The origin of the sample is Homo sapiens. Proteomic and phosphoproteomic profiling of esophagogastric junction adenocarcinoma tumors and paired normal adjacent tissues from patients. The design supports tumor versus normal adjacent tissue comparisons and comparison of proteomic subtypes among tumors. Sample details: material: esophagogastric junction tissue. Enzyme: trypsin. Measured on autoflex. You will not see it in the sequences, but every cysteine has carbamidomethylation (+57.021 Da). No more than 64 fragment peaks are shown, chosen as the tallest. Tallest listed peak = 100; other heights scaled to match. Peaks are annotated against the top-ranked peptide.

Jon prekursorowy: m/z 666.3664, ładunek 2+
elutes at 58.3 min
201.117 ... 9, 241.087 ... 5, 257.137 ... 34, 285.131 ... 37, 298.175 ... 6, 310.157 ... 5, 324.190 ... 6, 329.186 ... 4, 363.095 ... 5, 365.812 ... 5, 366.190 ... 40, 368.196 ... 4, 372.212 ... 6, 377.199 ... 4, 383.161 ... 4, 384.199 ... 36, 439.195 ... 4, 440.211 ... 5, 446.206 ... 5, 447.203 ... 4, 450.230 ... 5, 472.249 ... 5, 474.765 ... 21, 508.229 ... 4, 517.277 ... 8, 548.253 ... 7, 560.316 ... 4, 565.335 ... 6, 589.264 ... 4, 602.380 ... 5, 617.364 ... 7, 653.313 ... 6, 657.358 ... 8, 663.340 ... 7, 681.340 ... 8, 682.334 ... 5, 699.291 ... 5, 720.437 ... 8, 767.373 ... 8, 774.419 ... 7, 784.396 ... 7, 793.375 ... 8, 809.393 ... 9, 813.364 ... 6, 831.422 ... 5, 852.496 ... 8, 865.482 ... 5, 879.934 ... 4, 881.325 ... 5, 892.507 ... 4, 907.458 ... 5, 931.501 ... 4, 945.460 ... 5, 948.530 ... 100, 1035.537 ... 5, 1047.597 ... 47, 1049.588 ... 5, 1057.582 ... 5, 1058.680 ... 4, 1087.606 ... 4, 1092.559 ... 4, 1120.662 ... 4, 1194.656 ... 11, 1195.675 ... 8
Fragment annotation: 720.44 [y6]; 948.53 [y8 +PM]; 474.77 [y8 2+]; 1047.60 [y9 +V]; 1194.66 [y10 +F]; 285.13 [b2 +HF]; 384.20 [b3 +V]; 945.46 [b8]; 931.50 [y8-NH3]; 366.19 [b3-H2O]; 257.14 [a2]; 657.36 [parent-H2O 2+]
Leading candidate: HFVPMGLYIVR (0.99)
Error: -2.8 ppm; Bond coverage: 5 of 10; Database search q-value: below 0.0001; Organism: Homo sapiens; Precursor neutral mass: 1330.718 Da